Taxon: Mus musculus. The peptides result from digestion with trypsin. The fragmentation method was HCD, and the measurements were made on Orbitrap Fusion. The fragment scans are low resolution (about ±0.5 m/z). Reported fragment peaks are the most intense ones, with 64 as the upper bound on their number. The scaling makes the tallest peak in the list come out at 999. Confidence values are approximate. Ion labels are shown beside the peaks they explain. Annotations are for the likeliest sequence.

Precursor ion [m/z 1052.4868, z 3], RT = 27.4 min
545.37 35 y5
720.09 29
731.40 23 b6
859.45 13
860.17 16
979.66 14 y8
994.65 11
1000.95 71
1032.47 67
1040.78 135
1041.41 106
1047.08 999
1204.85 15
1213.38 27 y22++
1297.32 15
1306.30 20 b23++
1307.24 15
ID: RETQTDSVSRYDSSSTSSSDRYDSLLGR (0.60)
Observed mass: 3154.439 Da